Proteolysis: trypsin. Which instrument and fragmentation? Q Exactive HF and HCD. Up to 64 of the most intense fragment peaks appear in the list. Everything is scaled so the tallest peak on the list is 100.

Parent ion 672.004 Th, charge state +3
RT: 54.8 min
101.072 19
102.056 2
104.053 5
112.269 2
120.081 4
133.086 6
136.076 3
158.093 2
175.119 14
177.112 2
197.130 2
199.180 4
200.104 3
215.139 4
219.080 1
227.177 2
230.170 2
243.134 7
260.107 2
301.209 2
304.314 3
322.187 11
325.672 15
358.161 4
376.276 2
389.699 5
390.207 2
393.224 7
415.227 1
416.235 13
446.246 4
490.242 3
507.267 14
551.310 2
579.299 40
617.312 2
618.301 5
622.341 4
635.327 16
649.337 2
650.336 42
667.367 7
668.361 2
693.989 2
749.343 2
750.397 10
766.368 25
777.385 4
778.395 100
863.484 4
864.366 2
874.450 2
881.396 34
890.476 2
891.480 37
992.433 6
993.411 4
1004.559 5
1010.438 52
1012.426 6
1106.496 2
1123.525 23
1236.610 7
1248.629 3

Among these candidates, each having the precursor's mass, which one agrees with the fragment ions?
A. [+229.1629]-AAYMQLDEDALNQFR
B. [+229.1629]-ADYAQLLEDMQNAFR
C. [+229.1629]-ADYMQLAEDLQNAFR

Candidate B. The b and y ions that match come to 3 for A, 18 for B and 8 for C.

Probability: 99%
Labelled peaks: 101.072: imm. Q, 102.056: imm. E, 104.053: imm. M, 120.081: imm. F, 136.076: imm. Y, 158.093: y1-NH3, 175.119: y1, 199.180: int LL-CO, 200.104: int AQ, 215.139: int LE-CO, 227.177: int LL, 230.170: tag ion, 243.134: int LE, 260.107: int MQ, 301.209: b1, 322.187: y2, 358.161: int LED, 393.224: y3, 416.235: b2, 490.242: y4-NH3, 507.267: y4, 579.299: b3, 618.301: y5-NH3, 622.341: a4, 635.327: y5, 650.336: b4, 749.343: y6-NH3, 750.397: a5, 766.368: y6, 778.395: b5, 863.484: a6, 864.366: y7-NH3, 874.450: b6-NH3, 881.396: y7, 891.480: b6, 992.433: y8-H2O, 993.411: y8-NH3, 1004.559: b7, 1010.438: y8, 1106.496: y9-NH3, 1123.525: y9, 1236.610: y10, 1248.629: b9